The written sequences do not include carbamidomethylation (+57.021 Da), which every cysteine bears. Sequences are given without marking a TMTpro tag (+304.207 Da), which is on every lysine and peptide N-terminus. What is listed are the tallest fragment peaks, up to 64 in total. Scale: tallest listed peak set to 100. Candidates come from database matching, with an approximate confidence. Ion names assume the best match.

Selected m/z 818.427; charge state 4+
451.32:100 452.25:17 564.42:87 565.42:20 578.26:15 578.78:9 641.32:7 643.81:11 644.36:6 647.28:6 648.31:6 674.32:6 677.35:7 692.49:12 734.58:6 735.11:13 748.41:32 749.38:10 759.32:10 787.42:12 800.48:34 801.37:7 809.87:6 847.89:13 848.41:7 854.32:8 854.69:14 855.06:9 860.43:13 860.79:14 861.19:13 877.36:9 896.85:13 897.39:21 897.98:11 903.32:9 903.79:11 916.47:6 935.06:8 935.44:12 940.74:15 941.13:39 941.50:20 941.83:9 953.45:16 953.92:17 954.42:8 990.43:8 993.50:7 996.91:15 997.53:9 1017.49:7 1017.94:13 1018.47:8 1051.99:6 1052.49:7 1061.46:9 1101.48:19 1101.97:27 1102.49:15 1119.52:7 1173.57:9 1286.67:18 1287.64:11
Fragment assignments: y1 (451.32), y2 (564.42), y3 (692.49), b4 (677.35), b5 (748.41), b9 (1173.57), b10 (1286.67), b14++ (896.85), b15++ (953.92), b16++ (1017.94), b17++ (1061.46), b17-H2O++ (1051.99), y1 13C (452.25), y2 13C (565.42), b5 13C (749.38), b10 13C (1287.64)
Sequence: GEGEAPQSLLTM(ox)EEIQSVEETQIK (confidence 90%)
Modifications: oxidation on M12 | Calculated monoisotopic mass: 3269.6834 Da | Order taken from the database: G1-E4, P6-L9, T11-E14, V18-T21

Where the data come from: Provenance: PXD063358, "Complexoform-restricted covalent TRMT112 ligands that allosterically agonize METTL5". The biological material was derived from Homo sapiens. Sample details: strain: Ramos; material: cells; extract: streptavidin enrichment of probe-labelled proteins (protein-directed ABPP); method: TMT multiplex, MS3, Orbitrap; multiplexed conditions: DMSO or competitors FWG-1A, FWG-1B, FWG-2A, FWG-2B (50 µM, 3 h) followed by alkyne probes FWG-3A, FWG-3B, FWG-4A, FWG-4B (10 µM, 1 h); fraction: 04. Proteins were subjected to digestion with trypsin. How were the ions fragmented? By CID. Fragment masses are of low resolution, good to about 0.5 m/z.